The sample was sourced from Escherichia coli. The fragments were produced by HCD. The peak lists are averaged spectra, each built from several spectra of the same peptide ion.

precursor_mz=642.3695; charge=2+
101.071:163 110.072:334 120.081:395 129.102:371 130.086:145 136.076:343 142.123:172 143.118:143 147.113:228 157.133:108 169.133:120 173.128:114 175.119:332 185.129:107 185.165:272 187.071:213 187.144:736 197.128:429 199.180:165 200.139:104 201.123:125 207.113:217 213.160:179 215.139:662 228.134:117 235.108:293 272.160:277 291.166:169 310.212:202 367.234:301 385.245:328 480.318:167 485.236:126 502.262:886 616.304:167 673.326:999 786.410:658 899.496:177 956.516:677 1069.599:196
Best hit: LTIGLIGNPNSGK (confidence 0.99)
Modifications: none
Formula: C56H98N16O18
Calculated monoisotopic mass: 1282.7245 Da
Cleavages seen: 9 of 12
Species: Escherichia coli
Peak assignments:
147.113	y(1)
291.166	y(3)
502.262	y(5)
616.304	y(6)
673.326	y(7)
786.410	y(8)
899.496	y(9)
956.516	y(10)
1069.599	y(11)
215.139	b(2)
385.245	b(4)
129.102	y(1)-H2O
130.086	y(1)-NH3
485.236	y(5)-NH3
197.128	b(2)-H2O
310.212	b(3)-H2O
367.234	b(4)-H2O
480.318	b(5)-H2O
187.144	a(2)
272.160	internal-TIG